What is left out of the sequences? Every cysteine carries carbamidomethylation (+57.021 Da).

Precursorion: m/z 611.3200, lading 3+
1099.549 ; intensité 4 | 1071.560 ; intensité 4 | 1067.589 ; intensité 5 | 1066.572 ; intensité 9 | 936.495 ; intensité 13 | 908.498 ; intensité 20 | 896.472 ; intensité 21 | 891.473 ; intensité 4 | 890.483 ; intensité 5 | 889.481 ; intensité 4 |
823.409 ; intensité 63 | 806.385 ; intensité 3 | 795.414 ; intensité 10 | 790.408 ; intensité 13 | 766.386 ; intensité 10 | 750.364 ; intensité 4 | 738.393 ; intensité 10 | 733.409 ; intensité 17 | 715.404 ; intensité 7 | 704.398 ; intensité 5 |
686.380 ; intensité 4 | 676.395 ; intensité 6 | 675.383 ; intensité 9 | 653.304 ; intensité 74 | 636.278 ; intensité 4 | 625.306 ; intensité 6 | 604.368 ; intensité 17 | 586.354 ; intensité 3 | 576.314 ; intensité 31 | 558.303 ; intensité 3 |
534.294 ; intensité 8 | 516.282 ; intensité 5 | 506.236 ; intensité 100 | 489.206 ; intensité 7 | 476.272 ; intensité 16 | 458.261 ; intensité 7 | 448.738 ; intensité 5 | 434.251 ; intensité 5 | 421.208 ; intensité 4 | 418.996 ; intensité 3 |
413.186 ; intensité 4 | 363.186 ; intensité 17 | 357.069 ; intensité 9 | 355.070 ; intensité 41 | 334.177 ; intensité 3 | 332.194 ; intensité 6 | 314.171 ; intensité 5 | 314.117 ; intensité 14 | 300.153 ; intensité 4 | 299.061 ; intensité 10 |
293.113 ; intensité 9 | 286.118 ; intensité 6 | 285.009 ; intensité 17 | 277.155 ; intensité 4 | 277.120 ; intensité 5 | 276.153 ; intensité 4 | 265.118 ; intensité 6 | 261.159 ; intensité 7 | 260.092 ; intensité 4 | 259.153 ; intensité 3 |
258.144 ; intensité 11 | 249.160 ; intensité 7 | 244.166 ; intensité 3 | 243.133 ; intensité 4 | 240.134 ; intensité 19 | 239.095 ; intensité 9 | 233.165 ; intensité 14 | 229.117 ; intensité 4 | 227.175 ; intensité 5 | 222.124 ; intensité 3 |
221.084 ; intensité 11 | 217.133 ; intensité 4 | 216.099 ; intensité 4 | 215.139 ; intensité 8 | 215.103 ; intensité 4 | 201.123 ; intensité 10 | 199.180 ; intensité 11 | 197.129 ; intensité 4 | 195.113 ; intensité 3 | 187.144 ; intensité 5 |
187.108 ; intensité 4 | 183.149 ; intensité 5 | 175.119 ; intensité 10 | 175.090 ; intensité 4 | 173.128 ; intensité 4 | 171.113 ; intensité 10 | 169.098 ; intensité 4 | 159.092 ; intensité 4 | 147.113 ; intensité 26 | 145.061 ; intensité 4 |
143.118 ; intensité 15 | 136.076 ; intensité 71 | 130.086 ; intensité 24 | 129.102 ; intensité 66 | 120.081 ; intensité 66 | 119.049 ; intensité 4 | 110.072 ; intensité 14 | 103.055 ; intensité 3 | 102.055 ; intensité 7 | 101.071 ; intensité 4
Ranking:
1. RFSDFLGLYEKLSEK - fairly high
Modified residues: none; Theoretical neutral mass: 1830.9516 Da; Matched intensity: 68%; Measured neutral mass: 1830.938 Da; Stretches of unproven order: R1-D4
Assigned peaks:
m/z 147.11: y1
m/z 276.15: y2
m/z 363.19: y3
m/z 476.27: y4
m/z 604.37: y5
m/z 733.41: y6
m/z 896.47: y7
m/z 448.74: y7(2+)
m/z 1066.57: y9
m/z 506.24: b4
m/z 653.30: b5
m/z 766.39: b6
m/z 823.41: b7
m/z 936.50: b8
m/z 1099.55: b9
m/z 129.10: y1-H2O
m/z 130.09: y1-NH3
m/z 258.14: y2-H2O
m/z 458.26: y4-H2O
m/z 586.35: y5-H2O
m/z 715.40: y6-H2O
m/z 489.21: b4-NH3
m/z 636.28: b5-NH3
m/z 806.39: b7-NH3
m/z 625.31: a5
m/z 738.39: a6
m/z 795.41: a7
m/z 908.50: a8
m/z 1071.56: a9
m/z 143.12: int LG-CO
m/z 171.11: int LG
m/z 173.13: int LS-CO
m/z 201.12: int LS
m/z 233.17: int FL-CO
m/z 249.16: int LY-CO
m/z 261.16: int FL
m/z 265.12: int YE-CO
m/z 277.16: int LY
m/z 293.11: int YE
m/z 334.18: int GLY
m/z 421.21: int YEK
m/z 534.29: int LYEK
m/z 102.06: imm. E
m/z 120.08: imm. F
m/z 136.08: imm. Y

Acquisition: Sample organism: Homo sapiens. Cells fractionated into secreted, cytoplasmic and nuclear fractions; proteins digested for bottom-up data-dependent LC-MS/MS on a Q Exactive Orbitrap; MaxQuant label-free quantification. Sample details: material: primary fibroblasts; treatment: untreated control; extract: cytoplasmic fraction; method: LC-MS/MS data-dependent, Q Exactive, label-free. Protease used: trypsin. Fragmentation = HCD.